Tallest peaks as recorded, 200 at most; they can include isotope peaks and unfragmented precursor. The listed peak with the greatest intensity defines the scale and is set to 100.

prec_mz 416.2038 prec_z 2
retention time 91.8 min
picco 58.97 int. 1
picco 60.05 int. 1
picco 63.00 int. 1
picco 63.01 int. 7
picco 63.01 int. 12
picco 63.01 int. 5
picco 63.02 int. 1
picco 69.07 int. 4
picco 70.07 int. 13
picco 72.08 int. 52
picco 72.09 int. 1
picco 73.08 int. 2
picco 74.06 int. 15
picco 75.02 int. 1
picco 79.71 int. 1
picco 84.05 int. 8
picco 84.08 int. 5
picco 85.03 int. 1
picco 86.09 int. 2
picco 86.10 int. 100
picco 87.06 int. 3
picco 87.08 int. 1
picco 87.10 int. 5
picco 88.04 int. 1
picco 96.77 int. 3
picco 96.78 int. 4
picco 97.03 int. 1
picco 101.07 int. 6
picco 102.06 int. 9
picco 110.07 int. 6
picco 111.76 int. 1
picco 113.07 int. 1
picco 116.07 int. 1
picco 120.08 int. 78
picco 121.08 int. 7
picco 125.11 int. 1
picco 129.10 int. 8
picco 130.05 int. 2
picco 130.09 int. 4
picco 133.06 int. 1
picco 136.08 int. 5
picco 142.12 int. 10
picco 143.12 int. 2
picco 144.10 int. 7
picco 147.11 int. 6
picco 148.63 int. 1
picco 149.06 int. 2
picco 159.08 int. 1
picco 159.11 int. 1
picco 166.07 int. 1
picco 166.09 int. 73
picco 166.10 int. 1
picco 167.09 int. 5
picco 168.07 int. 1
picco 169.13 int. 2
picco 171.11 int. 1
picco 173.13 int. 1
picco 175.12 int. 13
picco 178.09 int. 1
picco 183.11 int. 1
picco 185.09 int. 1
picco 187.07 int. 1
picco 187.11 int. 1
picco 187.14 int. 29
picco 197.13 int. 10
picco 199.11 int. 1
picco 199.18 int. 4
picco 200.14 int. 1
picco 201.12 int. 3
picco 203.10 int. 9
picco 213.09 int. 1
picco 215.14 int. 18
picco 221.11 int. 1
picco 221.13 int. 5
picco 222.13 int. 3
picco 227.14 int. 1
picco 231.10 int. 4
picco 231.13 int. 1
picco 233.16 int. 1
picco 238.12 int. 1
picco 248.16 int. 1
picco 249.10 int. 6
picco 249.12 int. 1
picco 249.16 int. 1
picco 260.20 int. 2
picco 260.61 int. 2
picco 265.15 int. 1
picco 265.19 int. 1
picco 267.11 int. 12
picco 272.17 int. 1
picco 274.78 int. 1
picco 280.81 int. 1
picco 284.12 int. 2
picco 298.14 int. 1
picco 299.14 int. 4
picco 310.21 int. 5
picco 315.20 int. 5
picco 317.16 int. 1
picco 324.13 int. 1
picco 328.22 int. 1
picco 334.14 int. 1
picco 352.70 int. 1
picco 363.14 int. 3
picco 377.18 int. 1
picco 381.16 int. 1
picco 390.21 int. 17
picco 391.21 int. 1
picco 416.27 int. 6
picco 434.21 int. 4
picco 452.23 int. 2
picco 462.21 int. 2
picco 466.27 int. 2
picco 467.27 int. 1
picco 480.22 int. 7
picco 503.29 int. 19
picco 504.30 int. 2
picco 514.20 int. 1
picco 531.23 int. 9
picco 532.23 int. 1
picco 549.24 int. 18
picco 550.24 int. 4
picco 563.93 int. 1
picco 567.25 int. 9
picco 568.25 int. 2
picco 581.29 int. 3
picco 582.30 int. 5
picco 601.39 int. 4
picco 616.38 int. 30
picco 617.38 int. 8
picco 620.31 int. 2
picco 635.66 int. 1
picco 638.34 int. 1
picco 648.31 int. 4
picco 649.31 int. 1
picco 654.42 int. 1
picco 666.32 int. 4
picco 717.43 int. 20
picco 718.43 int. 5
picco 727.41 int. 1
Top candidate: EHGGVSVF - 0.99
Elemental formula: C37H54N10O12 | Calculated monoisotopic mass: 830.3923 Da | Error: +0.9 ppm | Matched intensity: 37% | Bond coverage: 6 of 7 | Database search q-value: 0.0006 | Measured neutral mass: 830.393 Da | Cleavage: one end was not made by the enzyme
Annotated peaks: y1 166.09, y2 265.15, b2 267.11, b3 324.13, b4 381.16, b5 480.22, b6 567.25, b7 666.32, b2-18 249.10, b4-18 363.14, b5-18 462.21, b6-18 549.24, b7-18 648.31, a1 102.06, a5 452.23, Imm-S 60.05, Imm-V 72.08, Imm-E-18 84.05, Imm-H 110.07, Imm-F 120.08, Imm-V+i 73.08, Imm-F+i 121.08, y1+i 167.09, b6-18+i 550.24, b6+i 568.25, b7-18+i 649.31

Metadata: Sample conditions: organism: Synechococcus; treatment: cyanophage infection. Proteins were digested with trypsin. Tandem mass spectra were obtained on Q Exactive by means of HCD fragmentation.